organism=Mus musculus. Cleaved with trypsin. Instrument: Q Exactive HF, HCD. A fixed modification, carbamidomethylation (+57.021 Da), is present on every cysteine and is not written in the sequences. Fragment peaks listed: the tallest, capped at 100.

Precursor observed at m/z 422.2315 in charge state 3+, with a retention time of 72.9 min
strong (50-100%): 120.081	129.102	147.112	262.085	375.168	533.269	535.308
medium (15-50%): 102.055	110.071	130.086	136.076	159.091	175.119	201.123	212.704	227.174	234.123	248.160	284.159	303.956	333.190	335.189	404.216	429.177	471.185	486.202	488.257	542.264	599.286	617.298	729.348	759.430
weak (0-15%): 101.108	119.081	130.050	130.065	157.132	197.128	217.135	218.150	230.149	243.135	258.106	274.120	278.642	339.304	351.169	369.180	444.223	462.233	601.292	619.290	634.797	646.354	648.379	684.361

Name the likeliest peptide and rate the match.
- TCILEILSSTK: 0.99

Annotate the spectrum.
101.108 K immonium, 102.055 E immonium, 129.102 y1-H2O, 130.086 y1-NH3, 147.112 y1, 230.149 y2-H2O, 248.160 y2, 262.085 b2, 335.189 y3, 375.168 b3, 404.216 y4-H2O, 488.257 b4, 535.308 y5, 599.286 b5-H2O, 617.298 b5, 759.430 y7-H2O

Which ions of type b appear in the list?
b2, b3, b4 and b5.

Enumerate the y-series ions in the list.
y1, y2, y3 and y5.